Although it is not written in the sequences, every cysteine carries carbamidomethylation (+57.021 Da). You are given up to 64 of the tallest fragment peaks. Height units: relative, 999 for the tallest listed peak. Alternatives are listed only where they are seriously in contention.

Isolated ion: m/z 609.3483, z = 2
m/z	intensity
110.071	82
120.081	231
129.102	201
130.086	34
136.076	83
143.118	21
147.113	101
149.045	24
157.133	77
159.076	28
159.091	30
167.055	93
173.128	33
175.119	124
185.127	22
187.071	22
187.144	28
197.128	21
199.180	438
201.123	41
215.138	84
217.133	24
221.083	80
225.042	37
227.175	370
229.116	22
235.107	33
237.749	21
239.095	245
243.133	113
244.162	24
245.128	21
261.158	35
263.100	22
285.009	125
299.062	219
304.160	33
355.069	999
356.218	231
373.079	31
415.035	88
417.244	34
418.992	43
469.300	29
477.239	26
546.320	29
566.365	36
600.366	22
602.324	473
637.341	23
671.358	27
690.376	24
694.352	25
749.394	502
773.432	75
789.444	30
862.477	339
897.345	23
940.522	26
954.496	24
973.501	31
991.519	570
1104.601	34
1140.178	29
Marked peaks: 175.12: y1+; 304.16: y2+; 417.24: y3+; 602.32: y5+; 749.39: y6+; 862.48: y7+; 991.52: y8+; 1104.60: y9+; 227.18: b2+; 356.22: b3+; 469.30: b4+; 973.50: y8-H2O+; 199.18: a2+; 215.14: LE-CO internal; 243.13: LE internal; 261.16: LF internal; 120.08: immonium F
Leading candidate: LLELFGQIER
Certainty: 99%
Other candidates: none found
Mods: none
Molecular formula: C56H92N14O16
Calculated mass: 1216.6816 Da
Explained intensity: 52%
Cleavages seen: 8 of 9
Protein match: WD repeat-containing protein 37 (WDR37, Q9Y2I8)
Location: 58-67
Protein's organism: Homo sapiens
Residues the ladder does not order: G6-Q7

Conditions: Biological source: Homo sapiens. Precursors were fragmented using HCD.